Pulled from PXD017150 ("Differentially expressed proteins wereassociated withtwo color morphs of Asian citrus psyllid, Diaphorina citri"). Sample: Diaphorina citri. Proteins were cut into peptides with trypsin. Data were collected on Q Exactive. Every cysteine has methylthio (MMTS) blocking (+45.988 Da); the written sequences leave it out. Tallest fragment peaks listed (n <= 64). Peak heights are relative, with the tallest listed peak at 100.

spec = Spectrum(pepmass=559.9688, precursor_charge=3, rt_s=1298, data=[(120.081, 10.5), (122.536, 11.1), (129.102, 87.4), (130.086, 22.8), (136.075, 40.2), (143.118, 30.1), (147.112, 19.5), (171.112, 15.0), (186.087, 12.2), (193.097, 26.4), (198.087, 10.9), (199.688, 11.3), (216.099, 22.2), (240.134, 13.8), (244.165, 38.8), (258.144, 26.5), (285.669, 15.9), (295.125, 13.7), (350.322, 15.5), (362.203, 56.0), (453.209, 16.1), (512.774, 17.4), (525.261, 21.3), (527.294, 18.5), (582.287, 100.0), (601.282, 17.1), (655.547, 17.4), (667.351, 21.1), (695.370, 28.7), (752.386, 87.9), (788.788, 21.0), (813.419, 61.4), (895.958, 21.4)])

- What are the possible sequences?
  {"AKVNNASQIGLGYSQK": "very strong"}

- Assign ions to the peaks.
  y1: 147.112
y3: 362.203
y4: 525.261
y5: 582.287
y6: 695.370
y7: 752.386
b5: 527.294
b8: 813.419
y1-H2O: 129.102
y1-NH3: 130.086
y2-NH3: 258.144
b7-H2O: 667.351
int. IG-CO: 143.118
int. IG: 171.112
int. NA: 186.087
int. SQ-H2O: 198.087
int. SQ: 216.099
imm. Y: 136.075

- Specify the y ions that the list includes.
  y1, y3, y4, y5, y6 and y7.

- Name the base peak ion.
  m/z 582.287 is labelled y5, which refers to the last 5 residues (GYSQK), charge 1+.

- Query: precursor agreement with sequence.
  m/z (calc) = 559.9688; error = 0.0 ppm.

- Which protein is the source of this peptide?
  Voltage-dependent anion-selective channel-like (LOC103520845, A0A1S4EPN2), residues 233 to 248 (shared; other genes: 1).